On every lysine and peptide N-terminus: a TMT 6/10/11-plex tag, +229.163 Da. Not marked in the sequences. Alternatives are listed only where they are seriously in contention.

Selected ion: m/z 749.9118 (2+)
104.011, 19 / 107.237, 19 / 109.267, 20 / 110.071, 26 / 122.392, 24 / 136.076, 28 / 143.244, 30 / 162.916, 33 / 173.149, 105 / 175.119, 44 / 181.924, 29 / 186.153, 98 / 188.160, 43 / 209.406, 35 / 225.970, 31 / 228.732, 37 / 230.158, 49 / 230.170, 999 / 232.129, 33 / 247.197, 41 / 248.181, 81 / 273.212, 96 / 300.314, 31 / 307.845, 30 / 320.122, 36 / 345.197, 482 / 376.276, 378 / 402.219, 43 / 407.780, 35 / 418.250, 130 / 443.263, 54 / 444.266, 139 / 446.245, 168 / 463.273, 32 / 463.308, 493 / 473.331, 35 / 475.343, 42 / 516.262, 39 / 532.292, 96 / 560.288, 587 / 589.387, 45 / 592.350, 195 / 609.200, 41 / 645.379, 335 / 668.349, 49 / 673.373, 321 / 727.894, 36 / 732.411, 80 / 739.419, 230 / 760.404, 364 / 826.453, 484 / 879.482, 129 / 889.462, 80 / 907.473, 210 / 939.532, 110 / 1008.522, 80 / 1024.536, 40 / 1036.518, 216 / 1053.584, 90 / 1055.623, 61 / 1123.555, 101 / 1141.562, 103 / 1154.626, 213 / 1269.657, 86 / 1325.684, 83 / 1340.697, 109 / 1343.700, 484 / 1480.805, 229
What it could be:
1. DTNLSFESK (very strong, 99%)
PTMs: only the fixed ones
Molecular formula: C60[13C]8H109N13[15N]2O22
Calculated monoisotopic mass: 1497.8081 Da
Matched intensity: 70%
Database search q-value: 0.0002
Measured neutral mass: 1497.809 Da
Annotation:
230.17 whole tag
345.20 b1
376.28 y1
418.25 a2
446.25 b2
463.31 y2
532.29 a3
560.29 b3
592.35 y3
645.38 a4
673.37 b4
732.41 a5
739.42 y4
760.40 b5
826.45 y5
879.48 a6
889.46 b6-H2O
907.47 b6
939.53 y6
1008.52 a7
1036.52 b7
1053.58 y7
1123.56 b8
1154.63 y8

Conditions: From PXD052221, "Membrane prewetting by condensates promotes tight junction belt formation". Sample source (organism): Canis lupus familiaris. APEX2 biotin-phenol labelling, SP3 digestion with trypsin, TMT10plex labelling, high-pH fractionation into 6 fractions, nanoLC on Orbitrap Fusion Lumos, data-dependent acquisition. Experimental condition: strain: MDCK-II. The digesting enzyme was trypsin. Measurements were performed with Orbitrap Fusion Lumos as the instrument.